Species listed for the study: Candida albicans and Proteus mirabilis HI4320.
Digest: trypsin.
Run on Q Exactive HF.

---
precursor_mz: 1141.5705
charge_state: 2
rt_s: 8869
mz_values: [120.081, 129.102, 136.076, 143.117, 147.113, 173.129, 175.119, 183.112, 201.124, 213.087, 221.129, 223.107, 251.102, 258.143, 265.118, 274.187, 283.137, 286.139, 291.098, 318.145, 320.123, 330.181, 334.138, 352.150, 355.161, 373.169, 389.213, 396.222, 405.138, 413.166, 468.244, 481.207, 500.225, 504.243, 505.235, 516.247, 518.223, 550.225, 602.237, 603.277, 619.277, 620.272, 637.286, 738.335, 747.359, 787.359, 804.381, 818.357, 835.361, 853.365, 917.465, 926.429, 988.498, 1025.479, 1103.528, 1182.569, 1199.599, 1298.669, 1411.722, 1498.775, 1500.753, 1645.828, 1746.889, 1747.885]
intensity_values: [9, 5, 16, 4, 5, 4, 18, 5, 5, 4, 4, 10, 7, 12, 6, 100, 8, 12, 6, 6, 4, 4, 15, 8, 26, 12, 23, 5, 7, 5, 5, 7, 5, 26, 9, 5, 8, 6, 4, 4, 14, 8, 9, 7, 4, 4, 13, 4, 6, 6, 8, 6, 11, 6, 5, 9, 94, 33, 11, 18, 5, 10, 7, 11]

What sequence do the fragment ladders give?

Precursor at m/z 1141.5705 and 2+, hence neutral mass 2281.126 Da.

Take water plus a proton (19.018) as the start and read the y series from the C-terminus:
y1 175.119: +156.101 = R
y2 274.187: +99.068 = V
y3 389.213: +115.026 = D
y4 504.243: +115.030 = D
y5 619.277: +115.034 = D
y6 747.359: +128.082 = K
y7 804.381: +57.022 = G
y8 917.465: +113.084 = L/I
y9 988.498: +71.033 = A
y11 1199.599: +211.101 = perhaps N + P (order unknown)
y12 1298.669: +99.070 = V
y14 1498.775: +200.106 = perhaps L/I + S, or T + V (order unknown)
y15 1645.828: +147.053 = F
y16 1746.889: +101.061 = T
Whole peptide (MH+) minus the last y ion: 535.24 = a stretch that the mass alone does not identify

b series, read from the N-terminus, starting from a proton (1.007):
b 286.139: +285.132 = perhaps E + R, or V + W (order unknown)
b 373.169: +87.030 = S
b 637.286: +264.117 = perhaps T + Y (order unknown)

b 373.169 plus y 1746.889 differs from the neutral mass plus two protons by 163.08 = Y

Sequence with mass gaps: [285.132]SYTF[200.106]V[211.101]ALGKDDDVR. I and L are not distinguished.

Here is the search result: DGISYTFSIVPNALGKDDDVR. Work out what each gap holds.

DGI accounts for the 285.132 gap (calc. 285.132).
SI accounts for the 200.106 gap (calc. 200.116).
PN accounts for the 211.101 gap (calc. 211.096).
The whole peptide comes to 2281.123 Da, against 2281.126 measured.

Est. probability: 0.99
Assigned peaks: 274.19 is y2, 1199.60 is y11, 1298.67 is y12, 355.16 is b4-H2O, 504.24 is y4, 389.21 is y3, 1498.78 is y14, 175.12 is y1, 136.08 is Y immonium, 334.14 is int. SYT-H2O, 619.28 is y5, 804.38 is y7, 286.14 is b3, 258.14 is a3, 373.17 is b4, 1747.89 is y16 isotope, 988.50 is y9, 1645.83 is y15, 223.11 is int. SY-CO, 637.29 is b6, 1182.57 is y11-NH3, 120.08 is F immonium, 917.47 is y8, 518.22 is b5-H2O, 352.15 is int. SYT, 283.14 is int. PNA, 251.10 is int. SY, 1746.89 is y16, 853.37 is b8-H2O, 265.12 is int. YT, 183.11 is int. IS-H2O, 201.12 is int. IS, 396.22 is int. PNAL, 787.36 is y7-NH3, 747.36 is y6, 173.13 is int. IS-CO, 602.24 is y5-NH3